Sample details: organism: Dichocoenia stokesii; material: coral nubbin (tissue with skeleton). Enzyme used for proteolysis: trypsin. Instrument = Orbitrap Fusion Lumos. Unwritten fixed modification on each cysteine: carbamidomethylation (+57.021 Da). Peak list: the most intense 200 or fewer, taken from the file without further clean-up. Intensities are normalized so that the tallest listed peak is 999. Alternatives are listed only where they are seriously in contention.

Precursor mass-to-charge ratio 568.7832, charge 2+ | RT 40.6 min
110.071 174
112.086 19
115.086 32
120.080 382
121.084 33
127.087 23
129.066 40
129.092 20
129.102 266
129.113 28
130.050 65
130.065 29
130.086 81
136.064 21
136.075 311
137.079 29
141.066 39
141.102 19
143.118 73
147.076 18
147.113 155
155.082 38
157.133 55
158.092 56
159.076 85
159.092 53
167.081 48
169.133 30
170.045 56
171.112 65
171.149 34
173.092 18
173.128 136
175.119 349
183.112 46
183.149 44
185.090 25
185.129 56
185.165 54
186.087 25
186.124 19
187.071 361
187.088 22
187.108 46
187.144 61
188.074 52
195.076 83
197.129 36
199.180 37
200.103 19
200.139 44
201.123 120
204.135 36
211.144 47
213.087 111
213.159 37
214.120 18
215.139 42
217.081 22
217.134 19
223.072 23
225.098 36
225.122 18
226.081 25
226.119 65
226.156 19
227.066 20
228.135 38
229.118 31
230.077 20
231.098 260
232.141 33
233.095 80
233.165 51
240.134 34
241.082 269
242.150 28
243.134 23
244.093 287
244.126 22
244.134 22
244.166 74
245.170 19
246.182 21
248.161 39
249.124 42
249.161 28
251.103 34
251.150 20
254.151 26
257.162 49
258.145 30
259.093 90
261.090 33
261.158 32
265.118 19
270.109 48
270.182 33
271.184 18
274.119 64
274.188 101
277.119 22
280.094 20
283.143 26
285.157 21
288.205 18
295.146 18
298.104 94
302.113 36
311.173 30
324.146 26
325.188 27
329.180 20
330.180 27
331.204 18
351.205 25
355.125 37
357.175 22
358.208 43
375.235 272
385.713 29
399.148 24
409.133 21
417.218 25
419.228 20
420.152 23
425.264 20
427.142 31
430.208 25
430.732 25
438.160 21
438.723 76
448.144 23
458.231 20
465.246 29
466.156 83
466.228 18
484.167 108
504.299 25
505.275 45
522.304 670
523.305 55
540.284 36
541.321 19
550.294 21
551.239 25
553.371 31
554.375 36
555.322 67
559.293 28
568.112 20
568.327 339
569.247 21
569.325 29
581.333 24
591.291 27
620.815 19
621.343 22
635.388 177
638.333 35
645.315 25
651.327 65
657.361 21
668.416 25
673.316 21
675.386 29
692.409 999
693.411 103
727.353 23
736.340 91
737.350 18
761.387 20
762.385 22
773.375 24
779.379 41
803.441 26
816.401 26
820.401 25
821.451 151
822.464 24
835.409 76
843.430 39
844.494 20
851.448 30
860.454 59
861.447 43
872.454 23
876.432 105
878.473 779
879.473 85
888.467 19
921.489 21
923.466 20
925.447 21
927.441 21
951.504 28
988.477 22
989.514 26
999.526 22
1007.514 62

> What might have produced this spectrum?
  EEGEGLFTVR [0.99]

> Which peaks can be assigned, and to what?
112.086 -> R-NH3 immonium; 120.080 -> F immonium; 121.084 -> F immonium 13C; 129.113 -> R immonium; 143.118 -> internal GL-CO; 158.092 -> y1-NH3+; 159.076 -> internal EG-CO; 171.112 -> internal GL; 173.128 -> internal TV-CO; 175.119 -> y1+; 183.112 -> internal TV-H2O; 187.071 -> internal EG; 201.123 -> internal TV; 226.081 -> internal GEG-H2O; 231.098 -> a2+; 233.165 -> internal LF-CO; 241.082 -> b2-H2O+; 244.093 -> internal GEG; 249.124 -> internal FT; 257.162 -> y2-NH3+; 259.093 -> b2+; 261.158 -> internal LF; 274.188 -> y2+; 298.104 -> b3-H2O+; 357.175 -> internal GEGL; 358.208 -> y3-NH3+; 375.235 -> y3+; 419.228 -> internal GLFT; 427.142 -> b4-H2O+; 430.732 -> y8-H2O++; 484.167 -> b5-H2O+; 505.275 -> y4-NH3+; 522.304 -> y4+; 523.305 -> y4+ 13C; 635.388 -> y5+; 675.386 -> y6-NH3+; 692.409 -> y6+; 693.411 -> y6+ 13C; 803.441 -> y7-H2O+; 821.451 -> y7+; 861.447 -> y8-NH3+; 878.473 -> y8+; 879.473 -> y8+ 13C; 989.514 -> y9-H2O+; 1007.514 -> y9+

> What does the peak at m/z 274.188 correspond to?
The m/z 274.188 peak is y2+, meaning the last 2 residues (VR), charge 1+.

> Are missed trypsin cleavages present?
None were missed.

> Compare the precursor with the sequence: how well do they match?
m/z calculated: 568.7828. Resulting error: +0.8 ppm.

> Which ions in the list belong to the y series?
y1, y2, y3, y4, y5, y6, y7, y8 and y9.